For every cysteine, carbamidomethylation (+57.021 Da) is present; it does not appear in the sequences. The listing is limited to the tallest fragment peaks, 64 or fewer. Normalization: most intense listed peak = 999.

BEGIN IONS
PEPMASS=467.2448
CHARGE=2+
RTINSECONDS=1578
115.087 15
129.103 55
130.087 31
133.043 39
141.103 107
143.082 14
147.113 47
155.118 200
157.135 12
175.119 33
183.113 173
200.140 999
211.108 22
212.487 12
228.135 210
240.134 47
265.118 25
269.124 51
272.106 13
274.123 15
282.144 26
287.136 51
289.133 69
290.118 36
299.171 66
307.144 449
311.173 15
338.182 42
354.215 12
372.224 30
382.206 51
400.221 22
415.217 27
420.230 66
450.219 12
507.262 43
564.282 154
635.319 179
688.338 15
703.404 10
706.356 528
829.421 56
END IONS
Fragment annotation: 147.11 y1 +K | 307.14 y2 +C | 420.23 y3 +I | 507.26 y4 +S | 564.28 y5 +G | 635.32 y6 +A | 706.36 y7 +A | 228.14 b2 +NI | 299.17 b3 +A | 129.10 y1-H2O | 130.09 y1-NH3 | 289.13 y2-H2O | 290.12 y2-NH3 | 211.11 b2-NH3 | 282.14 b3-NH3 | 200.14 a2 | 115.09 internal-AA-CO | 143.08 internal-AA | 274.12 internal-IC | 287.14 internal-AAGS | 133.04 immonium C(cam)
Candidate peptides: {"NIAAGSICK": "99%"}
Share of listed intensity explained: 76%
Bond coverage: 7 of 8
Organism: Clostridioides difficile
Precursor neutral mass: 932.475 Da

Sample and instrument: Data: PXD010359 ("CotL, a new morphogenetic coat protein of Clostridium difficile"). Taxonomy: Clostridioides difficile 630. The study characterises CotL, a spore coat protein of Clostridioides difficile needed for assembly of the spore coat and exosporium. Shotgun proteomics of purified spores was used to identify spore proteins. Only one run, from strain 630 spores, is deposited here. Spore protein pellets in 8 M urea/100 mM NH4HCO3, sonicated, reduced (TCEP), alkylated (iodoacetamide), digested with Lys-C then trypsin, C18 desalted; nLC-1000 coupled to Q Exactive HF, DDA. Conditions of this sample: strain: 630; material: spores; extract: total spore proteins, urea 8 M. Proteins were digested with trypsin. For these measurements the instrument was Q Exactive HF and fragmentation was done by HCD.